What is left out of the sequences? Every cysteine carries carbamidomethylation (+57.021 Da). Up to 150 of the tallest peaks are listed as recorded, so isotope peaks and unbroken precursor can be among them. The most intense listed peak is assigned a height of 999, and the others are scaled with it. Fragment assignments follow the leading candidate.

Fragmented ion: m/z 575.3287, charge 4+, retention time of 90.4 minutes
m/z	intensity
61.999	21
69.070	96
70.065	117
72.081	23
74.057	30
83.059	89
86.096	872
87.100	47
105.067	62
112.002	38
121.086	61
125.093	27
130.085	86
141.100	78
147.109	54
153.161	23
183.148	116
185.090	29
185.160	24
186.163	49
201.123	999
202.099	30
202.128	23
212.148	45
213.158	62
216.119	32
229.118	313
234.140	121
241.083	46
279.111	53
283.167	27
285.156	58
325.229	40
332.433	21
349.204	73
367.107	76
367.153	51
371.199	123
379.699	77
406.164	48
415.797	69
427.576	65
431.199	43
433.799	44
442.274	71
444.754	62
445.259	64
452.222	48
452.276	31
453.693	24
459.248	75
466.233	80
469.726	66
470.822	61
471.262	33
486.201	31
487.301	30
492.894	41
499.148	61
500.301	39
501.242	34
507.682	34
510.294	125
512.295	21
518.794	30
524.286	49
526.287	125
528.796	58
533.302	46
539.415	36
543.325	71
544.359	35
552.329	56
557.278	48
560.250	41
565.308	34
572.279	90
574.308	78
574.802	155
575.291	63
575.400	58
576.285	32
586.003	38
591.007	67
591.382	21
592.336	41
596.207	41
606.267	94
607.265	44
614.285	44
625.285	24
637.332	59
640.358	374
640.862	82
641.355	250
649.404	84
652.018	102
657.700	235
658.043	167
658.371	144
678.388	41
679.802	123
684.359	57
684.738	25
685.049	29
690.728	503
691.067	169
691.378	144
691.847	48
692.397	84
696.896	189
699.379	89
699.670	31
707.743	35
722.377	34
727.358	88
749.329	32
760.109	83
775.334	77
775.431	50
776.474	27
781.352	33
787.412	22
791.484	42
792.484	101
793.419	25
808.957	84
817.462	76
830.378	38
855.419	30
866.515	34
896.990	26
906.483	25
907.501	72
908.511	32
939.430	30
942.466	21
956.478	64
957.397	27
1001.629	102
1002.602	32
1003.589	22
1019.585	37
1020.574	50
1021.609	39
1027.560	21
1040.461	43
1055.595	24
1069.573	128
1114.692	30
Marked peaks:
mz,ion
234.140,y2+
371.199,y3+
614.285,y5+
727.358,y6+
855.419,y7+
956.478,y8+
1069.573,y9+
640.358,y11++
696.896,y12++
817.462,y15++
591.007,y16+++
657.700,y18+++
690.728,y19+++
229.118,b2+
722.377,b7+
793.419,b8+
1019.585,b10+
510.294,b10++
130.085,y1-NH3+
526.287,y9-H2O++
808.957,y15-NH3++
444.754,b9-H2O++
201.123,a2+
213.158,int LV
70.065,immonium P
72.081,immonium V
86.096,immonium L/I
87.100,immonium L/I iso1
202.128,a2+ iso1
445.259,b9-H2O++ iso1
640.862,y11++ iso1
691.067,y19+++ iso1
Possible sequences:
1. DLVLSHGALIPLLTQLNEHSK (99%)
Mods: none
Formula: C103H172N28O31
Theoretical neutral mass: 2297.2743 Da
Stretches of unproven order: D1-L2, L4-S5, P11-L12, N17-E18, S20-K21

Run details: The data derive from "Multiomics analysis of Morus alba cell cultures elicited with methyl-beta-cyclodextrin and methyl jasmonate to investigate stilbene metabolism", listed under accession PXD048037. Derived from Morus alba. Conditions of this sample: material: suspension culture cells; extract: total protein, phenol extraction, tryptic digest; time: 72 h. Enzyme used for proteolysis: trypsin. Instrument used: 6550 iFunnel Q-TOF LC/MS. Fragmentation used: CID.